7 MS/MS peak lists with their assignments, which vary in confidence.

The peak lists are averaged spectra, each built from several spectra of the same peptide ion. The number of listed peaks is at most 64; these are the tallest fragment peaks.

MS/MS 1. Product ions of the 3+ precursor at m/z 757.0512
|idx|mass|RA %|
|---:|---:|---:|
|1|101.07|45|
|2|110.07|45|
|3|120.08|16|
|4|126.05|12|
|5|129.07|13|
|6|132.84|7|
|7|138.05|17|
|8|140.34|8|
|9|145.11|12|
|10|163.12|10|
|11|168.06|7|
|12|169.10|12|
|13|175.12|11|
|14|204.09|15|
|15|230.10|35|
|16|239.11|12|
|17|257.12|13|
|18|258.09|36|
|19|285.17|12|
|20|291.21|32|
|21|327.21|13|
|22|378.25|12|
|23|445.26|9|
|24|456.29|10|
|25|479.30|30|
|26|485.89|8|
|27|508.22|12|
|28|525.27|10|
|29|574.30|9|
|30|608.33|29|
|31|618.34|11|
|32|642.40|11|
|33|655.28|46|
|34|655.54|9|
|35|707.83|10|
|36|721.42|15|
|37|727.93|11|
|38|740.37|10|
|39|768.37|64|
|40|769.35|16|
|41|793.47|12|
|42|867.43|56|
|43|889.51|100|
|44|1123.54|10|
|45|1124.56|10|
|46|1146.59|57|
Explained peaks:
| m/z | ion |
|---|---|
| 291.21 | y1+ +K(itraq4) |
| 378.25 | y2+ +S |
| 479.30 | y3+ +T |
| 608.33 | y4+ +E |
| 721.42 | y5+ +I |
| 889.51 | y7+ +PA |
| 445.26 | y7++ |
| 525.27 | y8++ +C(cam) |
| 1146.59 | y9+ +P |
| 655.28 | b4+ |
| 768.37 | b5+ +L |
| 867.43 | b6+ +V |
| 1123.54 | b8+ +QQ |
| 327.21 | b2-H3PO4+ |
| 508.22 | b3-H2O+ |
| 740.37 | a5+ |
| 169.10 | int. PA |
| 230.10 | int. PC(cam)-CO |
| 257.12 | int. QQ |
| 258.09 | int. PC(cam) |
| 101.07 | immonium Q |
| 145.11 | intact tag |
Best match: (itraq4)-S(ph)LTELVQQPC(cam)PAIETSK(itraq4) (0.80) or (itraq4)-SLT(ph)ELVQQPC(cam)PAIETSK(itraq4) (0.20)
Source protein: Homeobox protein cut-like 1 (Cux1, P53564)

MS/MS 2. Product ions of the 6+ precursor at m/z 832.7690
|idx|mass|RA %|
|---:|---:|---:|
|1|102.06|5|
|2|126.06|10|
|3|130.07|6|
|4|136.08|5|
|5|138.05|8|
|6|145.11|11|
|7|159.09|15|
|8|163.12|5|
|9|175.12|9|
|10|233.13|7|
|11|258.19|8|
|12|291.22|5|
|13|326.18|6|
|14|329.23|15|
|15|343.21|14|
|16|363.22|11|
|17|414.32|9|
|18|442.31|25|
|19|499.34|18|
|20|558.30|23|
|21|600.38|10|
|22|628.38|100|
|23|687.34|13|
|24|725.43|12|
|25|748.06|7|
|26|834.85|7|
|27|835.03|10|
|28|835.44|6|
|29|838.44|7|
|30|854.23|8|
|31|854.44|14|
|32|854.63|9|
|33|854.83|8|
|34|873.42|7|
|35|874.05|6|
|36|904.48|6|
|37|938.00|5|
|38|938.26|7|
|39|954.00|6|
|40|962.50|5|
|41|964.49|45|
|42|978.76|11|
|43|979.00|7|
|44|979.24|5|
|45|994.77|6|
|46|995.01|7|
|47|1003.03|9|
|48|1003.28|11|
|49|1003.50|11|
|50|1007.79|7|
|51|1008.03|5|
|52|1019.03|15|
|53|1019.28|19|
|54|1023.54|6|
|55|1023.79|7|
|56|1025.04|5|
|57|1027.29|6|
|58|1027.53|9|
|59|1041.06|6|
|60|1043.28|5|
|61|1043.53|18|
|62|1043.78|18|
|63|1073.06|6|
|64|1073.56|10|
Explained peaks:
| m/z | ion |
|---|---|
| 175.12 | y1+ +R |
| 343.21 | y3+ +PA |
| 558.30 | y5+ +SQ |
| 687.34 | y6+ +E |
| 873.42 | y7+ +W |
| 964.49 | y18++ |
| 258.19 | b1+ +(itraq4)-L |
| 329.23 | b2+ +A |
| 442.31 | b3+ +L |
| 499.34 | b4+ +G |
| 628.38 | b5+ +E |
| 725.43 | b6+ +P |
| 326.18 | y3-NH3+ |
| 414.32 | a3+ |
| 600.38 | a5+ |
| 102.06 | immonium E |
| 136.08 | immonium Y |
| 159.09 | immonium W |
| 145.11 | intact tag |
Best match: (itraq4)-LALGEPLPYGAAPIGIPRPPPPRPGMHS(ph)PPPRPAPSPGTWESQPAR (0.70) or (itraq4)-LALGEPLPYGAAPIGIPRPPPPRPGMHSPPPRPAPS(ph)PGTWESQPAR (0.15) or (itraq4)-LALGEPLPY(ph)GAAPIGIPRPPPPRPGMHSPPPRPAPSPGTWESQPAR (0.05)
Source protein: Nuclear factor of activated T-cells, cytoplasmic 4 (Nfatc4, Q8K120)

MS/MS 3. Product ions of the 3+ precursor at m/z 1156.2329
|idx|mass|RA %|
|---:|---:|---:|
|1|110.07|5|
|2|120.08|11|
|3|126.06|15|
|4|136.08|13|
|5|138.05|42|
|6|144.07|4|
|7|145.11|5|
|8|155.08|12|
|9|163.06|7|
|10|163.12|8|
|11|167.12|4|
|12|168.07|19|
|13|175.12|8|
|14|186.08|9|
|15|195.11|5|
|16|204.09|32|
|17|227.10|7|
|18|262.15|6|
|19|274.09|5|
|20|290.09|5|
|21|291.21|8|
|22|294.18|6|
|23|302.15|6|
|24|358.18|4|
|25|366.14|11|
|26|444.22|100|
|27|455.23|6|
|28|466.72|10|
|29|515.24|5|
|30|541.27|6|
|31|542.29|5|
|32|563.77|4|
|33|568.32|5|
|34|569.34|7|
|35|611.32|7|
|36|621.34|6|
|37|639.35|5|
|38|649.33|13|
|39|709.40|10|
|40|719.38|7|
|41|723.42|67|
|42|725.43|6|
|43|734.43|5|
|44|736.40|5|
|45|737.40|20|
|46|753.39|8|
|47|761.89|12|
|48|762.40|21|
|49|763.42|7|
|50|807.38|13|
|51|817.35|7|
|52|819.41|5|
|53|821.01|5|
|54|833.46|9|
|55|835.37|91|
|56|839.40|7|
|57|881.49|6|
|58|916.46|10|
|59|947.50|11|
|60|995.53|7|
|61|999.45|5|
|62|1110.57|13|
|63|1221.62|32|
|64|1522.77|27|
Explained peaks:
| m/z | ion |
|---|---|
| 175.12 | y1+ +R |
| 262.15 | y2+ +S |
| 569.34 | y5+ +PPI |
| 723.42 | y7+ +PG |
| 881.49 | y9+ +GT |
| 995.53 | y10+ +N |
| 1221.62 | y12+ +PE |
| 611.32 | y12++ |
| 1522.77 | y15+ +PGF |
| 761.89 | y15++ |
| 835.37 | b6+ |
| 444.22 | b3-H3PO4+ |
| 737.40 | b6-H3PO4+ |
| 817.35 | b6-H2O+ |
| 807.38 | a6+ |
| 155.08 | int. PG |
| 167.12 | int. PP-CO |
| 195.11 | int. PP |
| 227.10 | int. PE |
| 294.18 | int. PPV |
| 302.15 | int. PGF |
| 358.18 | int. PPY |
| 455.23 | int. PPPY |
| 542.29 | int. PPYLA |
| 568.32 | int. PPPYL |
| 639.35 | int. PPPYLA |
| 649.33 | int. PPPPPY |
| 120.08 | immonium F |
| 136.08 | immonium Y |
| 145.11 | intact tag |
Best match: (itraq4)-SET(ph)PPVPPPPPYLANYPGFPENGTPGPPISR (0.80) or (itraq4)-S(ph)ETPPVPPPPPYLANYPGFPENGTPGPPISR (0.10)
Source protein: Protein PRRC2A (Prrc2a, Q7TSC1)

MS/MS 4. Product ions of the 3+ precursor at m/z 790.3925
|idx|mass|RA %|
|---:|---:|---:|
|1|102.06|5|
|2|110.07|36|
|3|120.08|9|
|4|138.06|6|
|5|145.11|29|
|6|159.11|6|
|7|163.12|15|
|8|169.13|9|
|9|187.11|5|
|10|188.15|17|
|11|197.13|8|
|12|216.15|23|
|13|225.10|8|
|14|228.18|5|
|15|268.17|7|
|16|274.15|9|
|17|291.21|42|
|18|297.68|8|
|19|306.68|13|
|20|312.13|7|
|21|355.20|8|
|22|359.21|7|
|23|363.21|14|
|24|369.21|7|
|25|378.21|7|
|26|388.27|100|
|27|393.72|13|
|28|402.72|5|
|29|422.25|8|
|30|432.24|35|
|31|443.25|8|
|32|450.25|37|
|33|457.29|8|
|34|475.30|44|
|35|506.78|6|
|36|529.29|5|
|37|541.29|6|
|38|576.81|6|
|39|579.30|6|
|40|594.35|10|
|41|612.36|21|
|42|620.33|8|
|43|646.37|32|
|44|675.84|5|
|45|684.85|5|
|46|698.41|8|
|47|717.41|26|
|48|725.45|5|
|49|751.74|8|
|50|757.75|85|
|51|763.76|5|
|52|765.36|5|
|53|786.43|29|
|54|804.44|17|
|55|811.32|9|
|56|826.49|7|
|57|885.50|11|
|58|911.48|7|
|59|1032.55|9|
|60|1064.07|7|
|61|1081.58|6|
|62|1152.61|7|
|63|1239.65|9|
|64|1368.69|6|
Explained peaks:
| m/z | ion |
|---|---|
| 291.21 | y1+ +K(itraq4) |
| 388.27 | y2+ +P |
| 475.30 | y3+ +S |
| 612.36 | y4+ +H |
| 306.68 | y4++ |
| 826.49 | y6+ +TL |
| 506.78 | y8++ +GE |
| 216.15 | b1+ +(itraq4)-A |
| 363.21 | b2+ +F |
| 450.25 | b3+ +S |
| 646.37 | b5+ +PV |
| 717.41 | b6+ +A |
| 804.44 | b7+ +S |
| 1032.55 | b9+ +VE |
| 457.29 | y3-H2O+ |
| 594.35 | y4-H2O+ |
| 297.68 | y4-H2O++ |
| 1081.58 | y9-H3PO4+ |
| 541.29 | y9-H3PO4++ |
| 1152.61 | y10-H3PO4+ |
| 576.81 | y10-H3PO4++ |
| 1239.65 | y11-H3PO4+ |
| 620.33 | y11-H3PO4++ |
| 1368.69 | y12-H3PO4+ |
| 684.85 | y12-H3PO4++ |
| 911.48 | y17-H3PO4++ |
| 432.24 | b3-H2O+ |
| 529.29 | b4-H2O+ |
| 786.43 | b7-H2O+ |
| 885.50 | b8-H2O+ |
| 188.15 | a1+ |
| 422.25 | a3+ |
| 159.11 | int. SV-CO |
| 169.13 | int. PV-CO |
| 187.11 | int. SV |
| 197.13 | int. PV |
| 225.10 | int. HS |
| 268.17 | int. PVA |
| 355.20 | int. SPVA |
| 102.06 | immonium E |
| 110.07 | immonium H |
| 120.08 | immonium F |
| 145.11 | intact tag |
Best match: (itraq4)-AFSPVASVESAS(ph)GETLHSPK(itraq4) (0.95)
Source protein: Alpha-2-HS-glycoprotein (Ahsg, P29699)

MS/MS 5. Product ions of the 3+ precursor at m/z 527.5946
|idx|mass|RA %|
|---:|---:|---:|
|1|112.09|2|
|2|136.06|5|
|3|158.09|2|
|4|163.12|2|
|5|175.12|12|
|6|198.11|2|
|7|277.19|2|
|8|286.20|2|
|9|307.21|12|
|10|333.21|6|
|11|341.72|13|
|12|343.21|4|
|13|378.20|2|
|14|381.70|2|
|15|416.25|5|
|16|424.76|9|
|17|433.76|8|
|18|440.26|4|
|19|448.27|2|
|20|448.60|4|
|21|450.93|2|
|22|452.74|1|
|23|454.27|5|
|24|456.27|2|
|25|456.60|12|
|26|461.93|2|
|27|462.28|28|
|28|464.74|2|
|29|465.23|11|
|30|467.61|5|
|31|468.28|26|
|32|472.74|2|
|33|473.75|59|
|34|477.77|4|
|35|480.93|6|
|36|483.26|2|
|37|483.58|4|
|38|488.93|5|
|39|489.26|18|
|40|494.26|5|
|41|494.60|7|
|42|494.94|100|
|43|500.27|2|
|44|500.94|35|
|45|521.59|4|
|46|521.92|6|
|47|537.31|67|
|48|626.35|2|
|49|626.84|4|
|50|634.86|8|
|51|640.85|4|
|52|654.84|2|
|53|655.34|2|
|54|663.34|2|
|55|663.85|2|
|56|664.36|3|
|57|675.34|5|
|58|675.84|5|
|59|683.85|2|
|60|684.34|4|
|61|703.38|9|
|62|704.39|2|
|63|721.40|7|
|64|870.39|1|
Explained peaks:
| m/z | ion |
|---|---|
| 175.12 | y1+ +R |
| 343.21 | y3+ +PA |
| 440.26 | y4+ +P |
| 537.31 | y5+ +P |
| 307.21 | b3++ +(itraq4)-RRR |
| 158.09 | y1-NH3+ |
| 703.38 | y7-H3PO4+ |
| 870.39 | y8-H3PO4+ |
| 341.72 | b4-H3PO4++ |
| 381.70 | b4-H2O++ |
| 473.75 | b6-H3PO4++ |
| 654.84 | b10-H3PO4++ |
| 494.94 | parent-H3PO4+++ |
| 521.59 | parent-H2O+++ |
| 521.92 | parent-NH3+++ |
| 112.09 | immonium R-NH3 |
| 655.34 | b10-H3PO4++ 13C |
| 704.39 | y7-H3PO4+ 13C |
Best match: (itraq4)-RRRS(ph)PS(ph)PPPAR (0.99)
Source protein: Serine/arginine repetitive matrix protein 1 (Srrm1, Q52KI8)

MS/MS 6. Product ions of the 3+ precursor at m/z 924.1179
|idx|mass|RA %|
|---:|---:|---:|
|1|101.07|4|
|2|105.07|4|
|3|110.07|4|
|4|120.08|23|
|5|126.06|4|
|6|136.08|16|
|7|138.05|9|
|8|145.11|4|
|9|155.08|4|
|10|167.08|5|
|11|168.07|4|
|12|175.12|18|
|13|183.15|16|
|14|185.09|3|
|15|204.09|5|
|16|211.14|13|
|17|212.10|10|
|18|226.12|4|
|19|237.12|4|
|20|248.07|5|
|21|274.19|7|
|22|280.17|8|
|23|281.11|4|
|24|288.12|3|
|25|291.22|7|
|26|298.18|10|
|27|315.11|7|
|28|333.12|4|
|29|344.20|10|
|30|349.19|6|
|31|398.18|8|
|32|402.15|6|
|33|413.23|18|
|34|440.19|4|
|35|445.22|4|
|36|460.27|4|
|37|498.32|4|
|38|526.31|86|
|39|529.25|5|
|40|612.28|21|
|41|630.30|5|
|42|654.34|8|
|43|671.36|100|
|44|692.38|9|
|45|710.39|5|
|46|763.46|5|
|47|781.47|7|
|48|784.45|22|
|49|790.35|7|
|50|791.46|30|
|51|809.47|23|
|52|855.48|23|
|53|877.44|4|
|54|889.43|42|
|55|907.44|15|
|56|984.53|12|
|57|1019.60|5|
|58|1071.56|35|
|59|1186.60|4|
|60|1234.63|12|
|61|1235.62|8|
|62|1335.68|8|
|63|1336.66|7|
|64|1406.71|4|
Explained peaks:
| m/z | ion |
|---|---|
| 175.12 | y1+ +R |
| 274.19 | y2+ +V |
| 460.27 | y3+ +W |
| 671.36 | y5+ +PN |
| 784.45 | y6+ +L |
| 855.48 | y7+ +A |
| 984.53 | y8+ +E |
| 1071.56 | y9+ +S |
| 1406.71 | y12+ +ATY |
| 344.20 | b2+ +(itraq4)-AQ |
| 907.44 | b7+ |
| 654.34 | y5-NH3+ |
| 413.23 | b3-H3PO4+ |
| 526.31 | b4-H3PO4+ |
| 710.39 | b6-H3PO4+ |
| 790.35 | b6-H2O+ |
| 809.47 | b7-H3PO4+ |
| 889.43 | b7-H2O+ |
| 1019.60 | b9-H3PO4+ |
| 1186.60 | b10-H2O+ |
| 167.08 | int. PS-H2O |
| 183.15 | int. LP-CO |
| 185.09 | int. PS |
| 211.14 | int. LP |
| 212.10 | int. PN |
| 248.07 | int. SC(cam) |
| 280.17 | int. LPS-H2O |
| 288.12 | int. SEA |
| 298.18 | int. LPS |
| 315.11 | int. C(cam)AT-H2O |
| 333.12 | int. C(cam)AT |
| 398.18 | int. PNW |
| 529.25 | int. PLSC(cam)A |
| 630.30 | int. PLSC(cam)AT |
| 101.07 | immonium Q |
| 136.08 | immonium Y |
| 145.11 | intact tag |
Best match: (itraq4)-AQS(ph)LPSVPLSC(cam)ATYSEALPNWVR (0.99)
Source protein: Patatin-like phospholipase domain-containing protein 2 (Pnpla2, Q8BJ56)

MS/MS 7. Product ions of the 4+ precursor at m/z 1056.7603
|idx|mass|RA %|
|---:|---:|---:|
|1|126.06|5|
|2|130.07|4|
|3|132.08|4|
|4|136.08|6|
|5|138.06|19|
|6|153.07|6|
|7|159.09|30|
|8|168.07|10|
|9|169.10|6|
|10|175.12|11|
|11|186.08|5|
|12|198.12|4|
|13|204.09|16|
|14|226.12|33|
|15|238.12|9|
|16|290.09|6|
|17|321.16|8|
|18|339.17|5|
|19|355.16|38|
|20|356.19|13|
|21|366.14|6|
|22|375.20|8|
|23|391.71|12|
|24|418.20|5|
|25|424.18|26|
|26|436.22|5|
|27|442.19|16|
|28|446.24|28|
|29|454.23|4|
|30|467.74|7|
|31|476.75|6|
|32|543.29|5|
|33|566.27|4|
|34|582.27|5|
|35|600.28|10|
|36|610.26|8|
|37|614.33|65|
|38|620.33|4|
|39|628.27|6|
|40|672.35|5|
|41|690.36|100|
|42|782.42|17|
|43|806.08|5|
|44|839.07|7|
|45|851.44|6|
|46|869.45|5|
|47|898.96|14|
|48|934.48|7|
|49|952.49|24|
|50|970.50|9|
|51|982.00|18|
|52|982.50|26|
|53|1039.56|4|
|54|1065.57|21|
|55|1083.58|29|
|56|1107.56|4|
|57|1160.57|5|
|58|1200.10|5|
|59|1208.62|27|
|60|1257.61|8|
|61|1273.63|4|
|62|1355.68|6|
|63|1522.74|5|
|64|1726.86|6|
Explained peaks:
| m/z | ion |
|---|---|
| 175.12 | y1+ +R |
| 690.36 | y6+ |
| 1355.68 | y12+ |
| 898.96 | y16++ |
| 375.20 | b2+ +(itraq4)-TE |
| 446.24 | b3+ +A |
| 543.29 | b4+ +P |
| 614.33 | b5+ +A |
| 782.42 | b7+ +PA |
| 869.45 | b8+ +S |
| 970.50 | b9+ +T |
| 1083.58 | b10+ +I |
| 672.35 | y6-H2O+ |
| 982.00 | y18-H3PO4++ |
| 1208.62 | y23-H3PO4++ |
| 851.44 | b8-H2O+ |
| 952.49 | b9-H2O+ |
| 1065.57 | b10-H2O+ |
| 169.10 | int. AP |
| 198.12 | int. PQ-CO |
| 226.12 | int. PQ |
| 355.16 | int. PQE |
| 442.19 | int. PQES |
| 454.23 | int. PGPTT |
| 628.27 | int. PQESW |
| 159.09 | immonium W |
| 982.50 | y18-H3PO4++ 13C |
Best match: (itraq4)-TEAPAPASTIPQESWPGPTTPS(ph)PTSRPPWAVDPAFAER (0.85)
Source protein: PDZ and LIM domain protein 7 (Pdlim7, Q3TJD7)

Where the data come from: The biological source of the sample is Mus musculus. The fragmentation method was HCD.